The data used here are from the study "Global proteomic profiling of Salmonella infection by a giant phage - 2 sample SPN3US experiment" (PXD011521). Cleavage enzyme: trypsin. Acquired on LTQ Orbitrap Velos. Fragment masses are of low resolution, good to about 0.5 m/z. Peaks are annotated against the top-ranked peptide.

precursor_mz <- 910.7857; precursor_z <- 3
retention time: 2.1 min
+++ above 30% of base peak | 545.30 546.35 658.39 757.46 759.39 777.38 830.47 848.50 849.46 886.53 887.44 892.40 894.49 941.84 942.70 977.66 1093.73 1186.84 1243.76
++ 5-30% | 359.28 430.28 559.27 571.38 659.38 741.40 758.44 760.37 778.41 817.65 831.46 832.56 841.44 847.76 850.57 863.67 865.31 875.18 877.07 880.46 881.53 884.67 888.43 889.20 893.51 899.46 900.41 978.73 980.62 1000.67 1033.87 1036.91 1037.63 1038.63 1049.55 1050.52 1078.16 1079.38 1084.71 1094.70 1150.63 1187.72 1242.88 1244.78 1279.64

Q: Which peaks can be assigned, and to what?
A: y3 at 359.28, y4 at 430.28, y5 at 545.30, y6 at 658.39, y7 at 757.46, y8 at 886.53, y9 at 1049.55, y10 at 1150.63, y11 at 1279.64, y16^2 at 941.84, y17^2 at 977.66, b7 at 777.38, b8 at 848.50, b15^2 at 841.44, b18^2 at 1036.91, b19^2 at 1093.73, b5-H2O at 559.27, b7-H2O at 759.39, b19-H2O^2 at 1084.71, y21^2 or b21^2 at 1186.84, y5 M+1 at 546.35, y6 M+1 at 659.38, y7 M+1 at 758.44, b7 M+1 at 778.41, b8 M+1 at 849.46

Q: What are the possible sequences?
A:
#1 EQTFASIAPYTLEETYEVLDAIAR	99%

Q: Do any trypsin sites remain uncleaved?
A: None present.

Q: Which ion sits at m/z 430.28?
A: What appears at m/z 430.28 is y4, namely the last 4 residues (AIAR), charge 1+.

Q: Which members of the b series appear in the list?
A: b7, b8, b15, b18 and b19.

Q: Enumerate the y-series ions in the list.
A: y3, y4, y5, y6, y7, y8, y9, y10, y11, y16 and y17.